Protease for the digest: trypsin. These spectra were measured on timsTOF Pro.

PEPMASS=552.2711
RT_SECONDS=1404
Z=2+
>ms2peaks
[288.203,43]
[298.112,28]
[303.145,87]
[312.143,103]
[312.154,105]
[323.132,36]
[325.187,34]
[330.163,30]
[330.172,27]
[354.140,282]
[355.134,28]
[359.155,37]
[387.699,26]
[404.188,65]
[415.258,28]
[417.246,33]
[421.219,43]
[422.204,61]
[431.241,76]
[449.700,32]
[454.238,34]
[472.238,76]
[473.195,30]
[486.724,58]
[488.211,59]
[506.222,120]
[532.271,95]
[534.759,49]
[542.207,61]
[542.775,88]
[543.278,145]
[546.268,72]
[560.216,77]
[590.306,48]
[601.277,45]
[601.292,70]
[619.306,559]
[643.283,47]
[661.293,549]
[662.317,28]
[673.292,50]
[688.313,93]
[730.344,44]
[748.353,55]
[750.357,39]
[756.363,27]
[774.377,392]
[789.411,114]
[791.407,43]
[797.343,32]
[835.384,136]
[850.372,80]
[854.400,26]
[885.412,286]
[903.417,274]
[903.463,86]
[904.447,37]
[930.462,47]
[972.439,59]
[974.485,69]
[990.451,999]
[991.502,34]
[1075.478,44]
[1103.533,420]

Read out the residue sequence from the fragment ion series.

The precursor sits at m/z 552.2711 with charge 2+, so the neutral mass is 1102.528 Da.

The y ions, taken from the C-terminus, build up from water plus a proton (19.018):
y2 303.145: +284.127 = a gap that fits F + H (order open)
y3 431.241: +128.096 = K
y4 546.268: +115.027 = D
y5 661.293: +115.025 = D
y6 774.377: +113.084 = L/I
y7 903.417: +129.040 = E
y8 990.451: +87.034 = S
From the last y ion to the intact peptide (MH+): 113.08 = L/I

b-ion series, N-terminus onward, starting at 1.007 (a proton):
b? 330.163: +329.156 = residues left unassigned
b? 673.292: +343.129 = residues left unassigned
Interval from the last b ion to the full peptide (MH+ less H2O): 412.23 = residues left unassigned

Together the steps give LSELDDK(284.127 Da), with each open stretch written as its mass. Any L could be I.

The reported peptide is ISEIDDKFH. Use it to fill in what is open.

FH accounts for the 284.127 gap (calc. 284.127).
Its calculated mass is 1102.529 Da, and the precursor gives 1102.528.

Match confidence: confident, 99%
Fragment assignments: y2 (303.145), b3-H2O (312.154), b3 (330.163), DDK internal (359.155), y6(2+) (387.699), y3 (431.241), IDDK internal (472.238), y8-H2O(2+) (486.724), DDKF internal (506.222), y4 (546.268), y5-H2O (643.283), y5 (661.293), b6 (673.292), y6-H2O (756.363), y6 (774.377), y7-H2O (885.412), y7 (903.417), b8-H2O (930.462), y8-H2O (972.439), y8 (990.451), p (1103.533)